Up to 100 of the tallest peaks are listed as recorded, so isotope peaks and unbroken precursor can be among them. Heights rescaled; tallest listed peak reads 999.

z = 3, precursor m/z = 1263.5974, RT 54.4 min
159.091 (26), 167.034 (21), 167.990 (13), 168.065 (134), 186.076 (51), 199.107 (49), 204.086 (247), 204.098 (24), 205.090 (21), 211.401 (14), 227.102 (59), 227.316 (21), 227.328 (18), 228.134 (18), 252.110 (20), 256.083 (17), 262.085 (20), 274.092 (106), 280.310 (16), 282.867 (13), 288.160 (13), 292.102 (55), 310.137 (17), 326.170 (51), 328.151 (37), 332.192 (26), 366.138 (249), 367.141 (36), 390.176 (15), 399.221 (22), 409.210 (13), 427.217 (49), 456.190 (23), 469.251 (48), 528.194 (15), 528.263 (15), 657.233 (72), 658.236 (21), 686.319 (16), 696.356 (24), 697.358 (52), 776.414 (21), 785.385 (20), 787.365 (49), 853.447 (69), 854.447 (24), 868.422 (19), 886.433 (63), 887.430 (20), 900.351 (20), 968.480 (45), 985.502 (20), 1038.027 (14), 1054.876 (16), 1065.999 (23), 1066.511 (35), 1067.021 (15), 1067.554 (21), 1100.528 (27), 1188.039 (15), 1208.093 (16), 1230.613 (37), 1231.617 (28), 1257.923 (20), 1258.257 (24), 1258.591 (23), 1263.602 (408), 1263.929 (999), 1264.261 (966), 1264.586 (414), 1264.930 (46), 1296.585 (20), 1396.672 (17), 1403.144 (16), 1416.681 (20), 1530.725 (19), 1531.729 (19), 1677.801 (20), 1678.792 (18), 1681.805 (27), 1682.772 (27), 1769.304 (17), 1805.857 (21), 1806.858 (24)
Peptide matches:
1. TPEVTC[+57.0215]VVVDVSQEDPEVQFNWYVDGVEVHNAK - 99%
Elemental formula: C167H250N42O57S
Calculated mass: 3787.7676 Da
Cleavages seen: 21 of 32
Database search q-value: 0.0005
Neutral mass: 3787.770 Da
Peak labels:
ion	m/z
y3	332.192
y4	469.251
y6	697.358
y8	853.447
y9	968.480
y10	1067.554
y11	1230.613
y12	1416.681
y13	1530.725
y14	1677.801
y15	1805.857
y18 2+	1065.999
y20 2+	1188.039
y29 2+	1681.805
b2	199.107
b3	328.151
b4	427.217
b5	528.263
b7	787.365
b8	886.433
b9	985.502
b10	1100.528
b3-H2O	310.137
b4-H2O	409.210
b8-H2O	868.422
b13-H2O	1396.672
a4	399.221
parent-NH3 3+	1257.923
parent 3+	1263.602
internal-PEV	326.170
internal-QFN	390.176
internal-PEVTC[+57.0215]V	686.319
W immonium	159.091
y8 isotope	854.447
b8 isotope	887.430
y11 isotope	1231.617
parent-NH3 3+ isotope	1258.257
parent-NH3 3+ 2nd isotope	1258.591
parent 3+ isotope	1263.929
parent 3+ 2nd isotope	1264.261
parent 3+ 3rd isotope	1264.586
y13 isotope	1531.729
y14 isotope	1678.792
y15 isotope	1806.858

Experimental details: Conditions of this sample: material: plasma. The proteins were cleaved with trypsin. These are HCD spectra.